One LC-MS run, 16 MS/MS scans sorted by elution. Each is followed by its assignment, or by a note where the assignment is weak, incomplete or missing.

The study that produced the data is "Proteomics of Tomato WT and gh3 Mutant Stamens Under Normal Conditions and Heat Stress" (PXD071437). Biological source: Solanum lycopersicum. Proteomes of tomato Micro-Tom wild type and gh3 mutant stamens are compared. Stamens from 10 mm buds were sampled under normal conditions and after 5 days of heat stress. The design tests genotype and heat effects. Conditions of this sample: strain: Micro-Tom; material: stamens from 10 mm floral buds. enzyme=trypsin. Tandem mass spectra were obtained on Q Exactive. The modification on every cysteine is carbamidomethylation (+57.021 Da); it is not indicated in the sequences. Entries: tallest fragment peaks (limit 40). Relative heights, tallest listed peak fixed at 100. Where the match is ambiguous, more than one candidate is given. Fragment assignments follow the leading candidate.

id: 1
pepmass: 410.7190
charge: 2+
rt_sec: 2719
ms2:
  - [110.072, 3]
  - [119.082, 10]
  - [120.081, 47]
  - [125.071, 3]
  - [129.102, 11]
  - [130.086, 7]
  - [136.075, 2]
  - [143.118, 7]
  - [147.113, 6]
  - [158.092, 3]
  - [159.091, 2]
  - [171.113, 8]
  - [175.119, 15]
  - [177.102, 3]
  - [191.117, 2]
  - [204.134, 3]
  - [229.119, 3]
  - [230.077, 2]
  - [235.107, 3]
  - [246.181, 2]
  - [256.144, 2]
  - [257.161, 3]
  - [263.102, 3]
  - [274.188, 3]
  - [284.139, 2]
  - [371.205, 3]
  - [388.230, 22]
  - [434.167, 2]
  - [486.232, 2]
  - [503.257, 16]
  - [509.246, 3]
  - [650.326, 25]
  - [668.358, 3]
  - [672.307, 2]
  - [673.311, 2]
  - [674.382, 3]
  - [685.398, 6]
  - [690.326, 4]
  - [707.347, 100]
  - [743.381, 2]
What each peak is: 175.12 [y1 +R], 274.19 [y2 +V], 388.23 [y3 +N], 503.26 [y4 +D], 650.33 [y5 +F], 707.35 [y6 +G], 171.11 [b2 +IG], 158.09 [y1-17], 257.16 [y2-17], 371.21 [y3-17], 486.23 [y4-17], 690.33 [y6-17], 143.12 [a2], 230.08 [DN internal], 235.11 [FD-28 internal], 263.10 [FD internal], 434.17 [GFDN internal], 120.08 [imm F]
Best candidate: IGFDNVR
Reliability: 0.99

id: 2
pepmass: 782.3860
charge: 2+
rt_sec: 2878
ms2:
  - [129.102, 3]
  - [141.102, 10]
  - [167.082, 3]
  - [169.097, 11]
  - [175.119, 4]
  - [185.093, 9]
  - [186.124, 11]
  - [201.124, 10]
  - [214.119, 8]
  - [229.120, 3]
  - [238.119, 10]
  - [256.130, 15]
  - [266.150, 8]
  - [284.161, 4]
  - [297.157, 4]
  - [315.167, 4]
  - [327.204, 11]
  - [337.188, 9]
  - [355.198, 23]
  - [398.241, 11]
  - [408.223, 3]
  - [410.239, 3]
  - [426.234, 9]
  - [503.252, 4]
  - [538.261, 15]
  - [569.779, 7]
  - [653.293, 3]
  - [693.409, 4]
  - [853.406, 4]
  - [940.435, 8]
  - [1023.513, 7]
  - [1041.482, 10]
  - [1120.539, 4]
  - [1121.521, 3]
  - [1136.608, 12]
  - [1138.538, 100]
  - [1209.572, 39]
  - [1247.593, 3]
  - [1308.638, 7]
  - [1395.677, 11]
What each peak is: 175.12 [y1 +R], 538.26 [y4 +AYE], 653.29 [y5 +D], 853.41 [y7 +TV], 940.44 [y8 +S], 1041.48 [y9 +T], 1138.54 [y10 +P], 569.78 [y10^2], 1209.57 [y11 +A], 1308.64 [y12 +V], 1395.68 [y13 +S], 169.10 [b2 +AP], 256.13 [b3 +S], 355.20 [b4 +V], 426.23 [b5 +A], 1120.54 [y10-18], 1121.52 [y10-17], 238.12 [b3-18], 337.19 [b4-18], 408.22 [b5-18], 141.10 [a2], 327.20 [a4], 398.24 [a5], 167.08 [PS-18 internal], 185.09 [PS internal], 201.12 [TV internal], 266.15 [PSV-18 internal], 284.16 [PSV internal]
Best candidate: APSVAPTSTVDAYER
Reliability: 0.99

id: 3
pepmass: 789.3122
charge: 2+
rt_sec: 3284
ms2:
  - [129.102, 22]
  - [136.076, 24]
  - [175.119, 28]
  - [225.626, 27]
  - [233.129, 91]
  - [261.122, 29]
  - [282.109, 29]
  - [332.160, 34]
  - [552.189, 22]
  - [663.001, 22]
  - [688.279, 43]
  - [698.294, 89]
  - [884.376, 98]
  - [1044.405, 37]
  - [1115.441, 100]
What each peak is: 698.29 [y6], 884.38 [y7 +W], 1044.41 [y8 +C], 1115.44 [y9 +A], 688.28 [y11^2 +PY], 129.10 [y1-18], 282.11 [b3-18], 233.13 [PY-28 internal], 261.12 [PY internal], 332.16 [PYA internal], 136.08 [imm Y]
Best candidate: DSPYACWGGCYNK
Reliability: 0.90

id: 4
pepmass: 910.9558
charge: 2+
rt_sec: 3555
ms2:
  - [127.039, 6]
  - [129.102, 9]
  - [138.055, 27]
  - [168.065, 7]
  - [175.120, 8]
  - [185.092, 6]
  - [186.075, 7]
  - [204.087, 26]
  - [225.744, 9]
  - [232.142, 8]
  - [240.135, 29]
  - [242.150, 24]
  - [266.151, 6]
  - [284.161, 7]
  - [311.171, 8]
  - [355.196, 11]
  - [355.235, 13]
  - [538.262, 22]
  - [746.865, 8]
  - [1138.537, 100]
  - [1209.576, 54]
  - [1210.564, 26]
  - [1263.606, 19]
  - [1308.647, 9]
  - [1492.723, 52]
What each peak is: 175.12 [y1 +R], 538.26 [y4 +AYE], 1138.54 [y10], 1209.58 [y11 +A], 1308.65 [y12 +V], 1492.72 [y14 +PS], 746.87 [y14^2], 240.14 [b3-18], 311.17 [b4-18], 185.09 [PS internal], 266.15 [PSV-18 internal], 284.16 [PSV internal], 355.20 [APSV internal]
Best candidate: GLSAPSVAPTSTVDAYER
Reliability: 0.90

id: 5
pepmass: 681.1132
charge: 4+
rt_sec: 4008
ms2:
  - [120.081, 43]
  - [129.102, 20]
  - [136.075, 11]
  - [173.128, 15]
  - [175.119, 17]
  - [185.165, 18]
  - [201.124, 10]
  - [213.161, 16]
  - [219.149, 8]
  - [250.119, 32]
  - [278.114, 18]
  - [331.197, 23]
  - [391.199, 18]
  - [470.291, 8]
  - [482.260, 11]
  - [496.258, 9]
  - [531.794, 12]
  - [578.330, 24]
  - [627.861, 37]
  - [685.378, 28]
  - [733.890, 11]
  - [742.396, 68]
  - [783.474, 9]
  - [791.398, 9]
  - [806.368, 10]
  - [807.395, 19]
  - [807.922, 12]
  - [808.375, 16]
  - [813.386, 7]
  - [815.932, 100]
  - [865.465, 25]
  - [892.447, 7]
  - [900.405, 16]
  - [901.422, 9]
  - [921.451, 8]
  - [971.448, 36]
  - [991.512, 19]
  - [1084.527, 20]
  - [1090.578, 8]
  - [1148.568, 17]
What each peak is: 175.12 [y1 +R], 783.47 [y7], 470.29 [y8^2 +R], 578.33 [y10^2 +SE], 627.86 [y11^2 +V], 685.38 [y12^2 +D], 742.40 [y13^2 +N], 815.93 [y14^2 +F], 865.47 [y15^2 +V], 201.12 [b2 +VT], 991.51 [b8], 496.26 [b8^2], 1090.58 [b9 +V], 733.89 [y13-17^2], 173.13 [a2], 120.08 [imm F]
Best candidate: VTKKEEEFVFNDVSERPTPSILR via the M+1 peak
Reliability: 0.90

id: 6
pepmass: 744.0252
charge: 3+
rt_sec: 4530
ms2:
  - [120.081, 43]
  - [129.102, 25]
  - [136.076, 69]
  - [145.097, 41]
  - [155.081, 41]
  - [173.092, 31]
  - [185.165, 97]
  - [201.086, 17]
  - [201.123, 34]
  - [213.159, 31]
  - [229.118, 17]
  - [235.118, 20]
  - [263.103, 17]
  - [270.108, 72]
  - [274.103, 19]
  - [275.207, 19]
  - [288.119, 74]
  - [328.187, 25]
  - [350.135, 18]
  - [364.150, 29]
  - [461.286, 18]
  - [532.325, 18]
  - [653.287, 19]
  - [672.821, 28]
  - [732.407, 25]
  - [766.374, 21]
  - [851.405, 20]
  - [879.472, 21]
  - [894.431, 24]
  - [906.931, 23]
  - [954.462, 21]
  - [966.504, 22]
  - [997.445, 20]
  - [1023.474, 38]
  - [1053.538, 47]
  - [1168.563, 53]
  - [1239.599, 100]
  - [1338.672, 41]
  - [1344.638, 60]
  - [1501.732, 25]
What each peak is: 275.21 [y2 +KK], 461.29 [y3 +W], 532.33 [y4 +A], 732.41 [y6 +AE], 879.47 [y7 +F], 966.50 [y8 +S], 1053.54 [y9 +S], 1168.56 [y10 +D], 1239.60 [y11 +A], 1338.67 [y12 +V], 1501.73 [y13 +Y], 851.41 [y15^2 +AE], 173.09 [b2 +AT], 288.12 [b3 +D], 129.10 [y1-18], 906.93 [y16-17^2], 155.08 [b2-18], 270.11 [b3-18], 145.10 [a2], 201.09 [AE internal], 201.12 [DL-28 internal], 229.12 [DL internal], 274.10 [ADS internal], 364.15 [AEY internal], 120.08 [imm F], 136.08 [imm Y]
Best candidate: ATDLQAEYVADSSFAEAWKK
Reliability: 0.99

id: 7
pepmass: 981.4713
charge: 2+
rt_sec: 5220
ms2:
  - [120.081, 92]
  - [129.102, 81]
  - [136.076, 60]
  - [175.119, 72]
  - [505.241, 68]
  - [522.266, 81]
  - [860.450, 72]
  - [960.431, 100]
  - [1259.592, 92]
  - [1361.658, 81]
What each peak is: 175.12 [y1 +R], 522.27 [y4 +PSY], 960.43 [y8], 1259.59 [y11 +SVL], 505.24 [y4-17], 120.08 [imm F], 136.08 [imm Y]
Best candidate: ASDLDVTSVLGM[+15.9949]SFPSYR via the M+1 peak
Reliability: 0.60
Close rivals: another sequence or form (prob. 0.40)

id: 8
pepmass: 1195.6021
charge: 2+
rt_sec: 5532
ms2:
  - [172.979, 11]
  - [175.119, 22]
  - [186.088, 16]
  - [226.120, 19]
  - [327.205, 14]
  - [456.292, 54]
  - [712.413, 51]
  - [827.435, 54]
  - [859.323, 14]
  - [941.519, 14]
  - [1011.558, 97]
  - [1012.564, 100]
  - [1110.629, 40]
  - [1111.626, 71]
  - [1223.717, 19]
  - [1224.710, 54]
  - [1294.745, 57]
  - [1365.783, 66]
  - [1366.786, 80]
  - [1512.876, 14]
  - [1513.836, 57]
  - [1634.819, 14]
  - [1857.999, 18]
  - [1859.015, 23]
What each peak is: 175.12 [y1 +R], 456.29 [y4 +PAI], 712.41 [y6 +QQ], 827.44 [y7 +D], 1011.56 [y9 +AI], 1110.63 [y10 +V], 1223.72 [y11 +L], 1294.75 [y12 +A], 1365.78 [y13 +A], 1512.88 [y14 +F], 186.09 [b2 +NA], 859.32 [b8-17], 226.12 [QP internal], 1012.56 [y9 iso1], 1111.63 [y10 iso1], 1224.71 [y11 iso1], 1366.79 [y13 iso1]
Best candidate: NATNMTDQFAALVAIDQQPAIR via the M+2 peak
Reliability: 0.75
Close rivals: NATNMTDQ[+0.9840]FAALVAIDQQPAIR via the M+1 peak (prob. 0.10); NATN[+0.9840]MTDQFAALVAIDQQPAIR via the M+1 peak (prob. 0.10)
A deamidated peptide is hard to tell from a heavier isotope of the unmodified one.

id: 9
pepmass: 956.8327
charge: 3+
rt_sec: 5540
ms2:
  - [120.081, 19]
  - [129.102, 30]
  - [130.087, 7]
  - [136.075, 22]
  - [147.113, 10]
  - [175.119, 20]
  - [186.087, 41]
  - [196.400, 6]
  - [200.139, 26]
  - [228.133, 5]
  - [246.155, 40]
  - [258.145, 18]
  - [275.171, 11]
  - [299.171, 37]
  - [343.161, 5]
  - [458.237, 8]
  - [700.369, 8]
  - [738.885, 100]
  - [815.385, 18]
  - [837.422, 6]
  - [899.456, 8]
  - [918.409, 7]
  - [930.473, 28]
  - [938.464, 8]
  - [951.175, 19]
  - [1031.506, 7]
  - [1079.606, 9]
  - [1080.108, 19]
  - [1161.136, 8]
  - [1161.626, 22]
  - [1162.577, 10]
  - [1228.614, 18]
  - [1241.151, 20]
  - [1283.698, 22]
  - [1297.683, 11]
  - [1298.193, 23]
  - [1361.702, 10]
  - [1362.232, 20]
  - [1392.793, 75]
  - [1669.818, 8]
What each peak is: 175.12 [y1 +R], 246.16 [y2 +A], 458.24 [y4 +PD], 700.37 [y6 +EI], 837.42 [y7 +H], 938.46 [y8 +T], 1669.82 [y14], 899.46 [y15^2 +K], 1228.61 [y21^2], 186.09 [b2 +AN], 299.17 [b3 +L], 120.08 [imm F]
Best candidate: ANLLSESEIIKFNIEVETHEIPDAR via the M+1 peak
Reliability: 0.90

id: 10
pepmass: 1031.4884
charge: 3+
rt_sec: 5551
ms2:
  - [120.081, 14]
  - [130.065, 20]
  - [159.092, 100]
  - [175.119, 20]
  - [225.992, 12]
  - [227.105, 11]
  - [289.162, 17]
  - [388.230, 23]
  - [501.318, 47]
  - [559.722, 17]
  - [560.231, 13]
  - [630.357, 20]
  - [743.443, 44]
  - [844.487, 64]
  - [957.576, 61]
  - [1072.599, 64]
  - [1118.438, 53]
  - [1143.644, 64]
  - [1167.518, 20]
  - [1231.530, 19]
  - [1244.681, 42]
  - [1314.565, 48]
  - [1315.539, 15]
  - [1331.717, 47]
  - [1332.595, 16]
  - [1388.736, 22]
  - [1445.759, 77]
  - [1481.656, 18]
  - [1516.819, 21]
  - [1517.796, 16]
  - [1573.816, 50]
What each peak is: 175.12 [y1 +R], 289.16 [y2 +N], 388.23 [y3 +V], 501.32 [y4 +I], 630.36 [y5 +E], 743.44 [y6 +L], 844.49 [y7 +T], 957.58 [y8 +L], 1072.60 [y9 +D], 1143.64 [y10 +A], 1244.68 [y11 +T], 1331.72 [y12 +S], 1388.74 [y13 +G], 1445.76 [y14 +G], 1573.82 [y16 +GA], 1118.44 [b10], 559.72 [b10^2], 1231.53 [b11 +I], 1167.52 [b11-64], 1314.57 [b12-18], 120.08 [imm F], 159.09 [imm W]
Best candidate: M[+15.9949]VAHGPSFCDITWGAGGSTADLTLEIVNR via the M+1 peak
Reliability: 0.98

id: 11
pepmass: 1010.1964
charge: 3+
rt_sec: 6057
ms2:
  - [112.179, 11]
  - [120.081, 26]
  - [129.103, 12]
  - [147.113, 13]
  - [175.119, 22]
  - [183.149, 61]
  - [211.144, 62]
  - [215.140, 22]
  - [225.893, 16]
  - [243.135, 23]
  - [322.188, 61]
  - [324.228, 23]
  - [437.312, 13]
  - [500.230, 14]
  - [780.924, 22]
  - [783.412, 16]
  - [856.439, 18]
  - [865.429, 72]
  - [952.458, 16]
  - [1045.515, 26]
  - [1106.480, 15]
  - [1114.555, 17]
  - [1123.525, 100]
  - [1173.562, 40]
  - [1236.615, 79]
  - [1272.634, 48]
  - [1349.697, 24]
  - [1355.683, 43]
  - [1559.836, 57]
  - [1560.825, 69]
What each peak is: 175.12 [y1 +R], 322.19 [y2 +F], 865.43 [y7], 952.46 [y8 +S], 1123.53 [y10 +NG], 1236.62 [y11 +L], 1349.70 [y12 +L], 1559.84 [y14 +PI], 243.14 [b2 +EI], 856.44 [b7], 1355.68 [b12], 783.41 [b14^2 +IP], 215.14 [a2], 183.15 [IP-28 internal], 211.14 [IP internal], 324.23 [IPI internal], 437.31 [IPIL internal], 120.08 [imm F]
Best candidate: EIIEKENPSISDIPILLNGSPVTMDFR via the M+1 peak
Reliability: 0.90

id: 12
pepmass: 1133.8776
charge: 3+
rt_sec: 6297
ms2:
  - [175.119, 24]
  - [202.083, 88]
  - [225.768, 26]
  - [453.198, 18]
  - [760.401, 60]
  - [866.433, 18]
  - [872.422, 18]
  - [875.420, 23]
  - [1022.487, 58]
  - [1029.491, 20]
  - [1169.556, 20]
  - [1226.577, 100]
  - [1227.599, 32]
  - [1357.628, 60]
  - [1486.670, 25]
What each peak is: 175.12 [y1 +R], 760.40 [y6], 875.42 [y7 +D], 1022.49 [y8 +F], 1169.56 [y9 +F], 1226.58 [y10 +G], 1357.63 [y11 +M], 1486.67 [y12 +E], 202.08 [b2 +SN], 866.43 [b8], 1029.49 [b9 +Y], 453.20 [PPEE internal]
Best candidate: SNVPPEELYATQLTQLQEMGFFDTQENIR via the M+1 peak
Reliability: 0.85
Close rivals: another sequence or form (prob. 0.15)

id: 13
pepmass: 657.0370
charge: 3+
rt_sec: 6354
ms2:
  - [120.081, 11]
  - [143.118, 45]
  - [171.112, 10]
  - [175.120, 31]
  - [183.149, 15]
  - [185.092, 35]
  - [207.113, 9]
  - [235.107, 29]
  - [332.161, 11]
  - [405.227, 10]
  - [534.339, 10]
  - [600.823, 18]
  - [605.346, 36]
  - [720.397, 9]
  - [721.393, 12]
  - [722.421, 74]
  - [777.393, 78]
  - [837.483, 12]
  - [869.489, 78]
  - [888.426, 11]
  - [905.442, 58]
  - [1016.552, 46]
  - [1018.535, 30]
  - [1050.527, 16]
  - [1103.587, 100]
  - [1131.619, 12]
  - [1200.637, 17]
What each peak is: 175.12 [y1 +R], 405.23 [y3 +VM], 605.35 [y5 +SL], 777.39 [y7 +GD], 1018.54 [y9 +LQ], 1131.62 [y10 +I], 171.11 [b2 +GI], 837.48 [b9], 888.43 [y8-17], 720.40 [b8-18], 721.39 [b8-17], 143.12 [a2], 185.09 [SP internal]
Best candidate: GIGNSPVLVILQGDSLVMR via the M+1 peak
Reliability: 0.90

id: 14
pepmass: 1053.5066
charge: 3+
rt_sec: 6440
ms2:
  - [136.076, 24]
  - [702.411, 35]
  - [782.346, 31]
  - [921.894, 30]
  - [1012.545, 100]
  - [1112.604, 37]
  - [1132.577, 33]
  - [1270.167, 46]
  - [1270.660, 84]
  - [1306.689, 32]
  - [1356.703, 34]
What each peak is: 702.41 [y6], 1012.55 [y8 +YF], 1270.66 [y22^2], 1356.70 [y24^2 +TA], 782.35 [b15^2], 136.08 [imm Y]
Best candidate: DAMETASQ[+0.9840]SGDRELAEELLVYFIEQGKK
Reliability: 0.40
Close rivals: DAMETASQSGDRELAEELLVYFIEQ[+0.9840]GKK (prob. 0.05); another sequence or form (prob. 0.55)
Same sequence; the site is what is uncertain.

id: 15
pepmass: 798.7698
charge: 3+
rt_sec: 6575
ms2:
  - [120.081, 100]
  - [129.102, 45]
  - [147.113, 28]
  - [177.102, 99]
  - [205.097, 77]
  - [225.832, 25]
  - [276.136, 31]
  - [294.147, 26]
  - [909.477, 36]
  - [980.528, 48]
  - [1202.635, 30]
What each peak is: 147.11 [y1 +K], 294.15 [y2 +M[+15.9949]], 909.48 [y7], 980.53 [y8 +A], 205.10 [b2 +GF], 276.14 [b3 +A], 129.10 [y1-18], 177.10 [a2], 120.08 [imm F]
Best candidate: GFASAELKPVSNVIANFLQIM[+15.9949]K via the M+1 peak
Reliability: 0.90

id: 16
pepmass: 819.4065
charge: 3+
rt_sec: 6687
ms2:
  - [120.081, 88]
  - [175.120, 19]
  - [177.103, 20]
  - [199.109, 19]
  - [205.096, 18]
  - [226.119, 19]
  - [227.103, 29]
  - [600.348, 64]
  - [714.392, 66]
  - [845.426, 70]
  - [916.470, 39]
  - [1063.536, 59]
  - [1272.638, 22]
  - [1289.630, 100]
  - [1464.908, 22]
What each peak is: 175.12 [y1 +R], 600.35 [y5], 714.39 [y6 +N], 845.43 [y7 +M], 916.47 [y8 +A], 1063.54 [y9 +F], 1289.63 [y11 +PE], 205.10 [b2 +GF], 177.10 [a2], 199.11 [PE-28 internal], 227.10 [PE internal], 120.08 [imm F]
Best candidate: GFISADEFLSVPEFAMNPLSQR via the M+1 peak
Reliability: 0.90